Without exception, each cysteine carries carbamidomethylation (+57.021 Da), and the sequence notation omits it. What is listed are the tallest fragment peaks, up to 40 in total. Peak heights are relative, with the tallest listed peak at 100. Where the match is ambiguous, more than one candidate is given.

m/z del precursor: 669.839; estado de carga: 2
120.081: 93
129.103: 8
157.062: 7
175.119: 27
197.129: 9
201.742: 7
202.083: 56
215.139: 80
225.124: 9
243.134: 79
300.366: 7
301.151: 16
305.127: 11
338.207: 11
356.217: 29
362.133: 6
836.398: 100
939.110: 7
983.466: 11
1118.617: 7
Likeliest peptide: ELLFPNETGYR
Confidence in the match: good
Calculated monoisotopic mass: 1337.6616 Da | Intensity explained: 76% | Cleavages seen: 4 of 10 | Source protein: Uncharacterized protein (SMACR_08289, A0A8S8ZPF2) | Residues: 139-149 | Taxon: Sordaria macrospora | Residues the ladder does not order: E1-L2, P5-Y10
Annotation: 120.081 (immonium F), 175.119 (y1), 215.139 (a2), 225.124 (b2-H2O), 243.134 (b2), 338.207 (b3-H2O), 356.217 (b3), 836.398 (y7), 983.466 (y8)

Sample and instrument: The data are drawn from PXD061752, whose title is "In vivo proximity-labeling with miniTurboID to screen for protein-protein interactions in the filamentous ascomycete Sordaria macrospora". Sampled organism(s): Sordaria macrospora. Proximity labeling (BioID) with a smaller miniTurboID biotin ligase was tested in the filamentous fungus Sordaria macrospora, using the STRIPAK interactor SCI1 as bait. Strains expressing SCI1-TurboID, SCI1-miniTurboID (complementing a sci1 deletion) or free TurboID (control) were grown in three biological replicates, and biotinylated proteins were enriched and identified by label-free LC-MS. Experimental condition: material: mycelium, biotin affinity-enriched proteins; medium: Biomalt maize medium. enzyme=trypsin. The measurements were made on Q Exactive HF. Fragment peaks have been charge-reduced to 1+ wherever their charge could be determined.